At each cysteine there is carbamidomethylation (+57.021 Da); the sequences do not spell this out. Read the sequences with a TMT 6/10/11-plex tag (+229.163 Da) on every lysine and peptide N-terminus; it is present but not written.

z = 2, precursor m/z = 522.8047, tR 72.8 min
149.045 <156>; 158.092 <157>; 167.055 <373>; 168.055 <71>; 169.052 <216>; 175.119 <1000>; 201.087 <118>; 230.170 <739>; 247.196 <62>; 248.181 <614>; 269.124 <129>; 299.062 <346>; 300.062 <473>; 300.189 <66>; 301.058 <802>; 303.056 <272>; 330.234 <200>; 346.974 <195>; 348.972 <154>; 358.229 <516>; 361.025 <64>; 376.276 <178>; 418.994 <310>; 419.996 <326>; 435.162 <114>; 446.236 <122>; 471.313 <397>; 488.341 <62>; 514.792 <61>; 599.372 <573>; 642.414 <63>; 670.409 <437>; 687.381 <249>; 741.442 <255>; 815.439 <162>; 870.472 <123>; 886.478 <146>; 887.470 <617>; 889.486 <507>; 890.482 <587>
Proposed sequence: QLQAAER
Posterior probability: 0.99
Close rivals: none in contention
Formula: C41[13C]4H78N13[15N]O14
Intensity explained: 39%
Measured neutral mass: 1043.595 Da
Order not fixed by the main ion series: none
Peak annotations: 175.119 = y1, 446.236 = y4, 687.381 = y6, 358.229 = b1, 471.313 = b2, 599.372 = b3, 670.409 = b4, 741.442 = b5, 158.092 = y1-NH3, 330.234 = a1, 642.414 = a4, 230.170 = whole tag

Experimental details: Organism(s): Homo sapiens. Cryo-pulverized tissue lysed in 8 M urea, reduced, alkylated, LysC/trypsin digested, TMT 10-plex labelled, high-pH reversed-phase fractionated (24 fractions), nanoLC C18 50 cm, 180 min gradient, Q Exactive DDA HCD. Sample conditions: material: lung tissue; clinical group: never-smoker lung adenocarcinoma without EGFR or ALK alteration; extract: tryptic peptides, high-pH reversed-phase fraction, global proteome; fraction: 3. The sample was digested using trypsin. Recorded with HCD fragmentation (instrument: Q Exactive).